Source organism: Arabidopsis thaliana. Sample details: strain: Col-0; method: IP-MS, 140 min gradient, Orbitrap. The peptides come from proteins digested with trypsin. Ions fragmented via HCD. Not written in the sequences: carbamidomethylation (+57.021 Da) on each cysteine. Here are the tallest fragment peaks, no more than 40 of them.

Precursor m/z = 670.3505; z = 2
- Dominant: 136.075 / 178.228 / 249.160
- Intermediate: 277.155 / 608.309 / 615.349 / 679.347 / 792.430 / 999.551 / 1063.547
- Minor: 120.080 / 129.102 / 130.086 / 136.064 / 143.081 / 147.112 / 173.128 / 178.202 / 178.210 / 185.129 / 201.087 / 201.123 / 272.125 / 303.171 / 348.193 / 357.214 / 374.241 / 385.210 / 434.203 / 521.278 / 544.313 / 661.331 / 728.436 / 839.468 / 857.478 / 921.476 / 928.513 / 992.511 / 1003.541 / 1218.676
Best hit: YLAAELASM(ox)NIK (prob. 99%)
Modified residues: oxidation on M9 | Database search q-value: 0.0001 | Residues whose order the peaks leave open: Y1-L2, N10-I11
Ion assignments: 147.11 (y1+) | 374.24 (y3+) | 521.28 (y4+) | 608.31 (y5+) | 679.35 (y6+) | 792.43 (y7+) | 921.48 (y8+) | 992.51 (y9+) | 1063.55 (y10+) | 277.16 (b2+) | 348.19 (b3+) | 129.10 (y1-H2O+) | 130.09 (y1-NH3+) | 357.21 (y3-NH3+) | 544.31 (y5-CH4SO+) | 615.35 (y6-CH4SO+) | 661.33 (y6-H2O+) | 728.44 (y7-CH4SO+) | 857.48 (y8-CH4SO+) | 928.51 (y9-CH4SO+) | 999.55 (y10-CH4SO+) | 249.16 (a2+) | 143.08 (int(AA)) | 185.13 (int(LA)) | 201.09 (int(AE)) | 272.13 (int(AAE)) | 385.21 (int(LAAE)) | 136.08 (imm(Y))